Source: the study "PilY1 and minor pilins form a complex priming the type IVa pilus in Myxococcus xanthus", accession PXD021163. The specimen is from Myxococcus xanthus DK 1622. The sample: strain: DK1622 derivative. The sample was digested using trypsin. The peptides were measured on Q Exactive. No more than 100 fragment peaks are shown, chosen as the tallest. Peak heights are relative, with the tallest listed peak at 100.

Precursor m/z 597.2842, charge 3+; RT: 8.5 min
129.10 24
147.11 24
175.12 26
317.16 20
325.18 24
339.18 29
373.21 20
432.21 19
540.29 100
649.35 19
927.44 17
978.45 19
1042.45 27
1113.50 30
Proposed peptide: RGGAPTHADYDC(cam)RSVK (90%)
Molecular formula: C73H116N26O25S
Calculated mass: 1788.8326 Da
Precursor mass error: -1.0 ppm
Intensity explained: 79%
Backbone bonds with an ion: 6 of 15
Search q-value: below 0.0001
Source protein: Matrix-associated zinc metalloprotease FibA (fibA, Q1CZD2)
Residues: 686-701
Protein's organism: Myxococcus xanthus
Observed mass: 1788.831 Da
Order not fixed by the main ion series: R1-T6, Y10-D11, C12-V15
Assigned peaks: 147.11 y1 | 649.35 y5 | 325.18 y5++ | 927.44 y7 | 1042.45 y8 | 1113.50 y9 | 540.29 b6 | 339.18 b7++ | 432.21 b9++ | 129.10 y1-H2O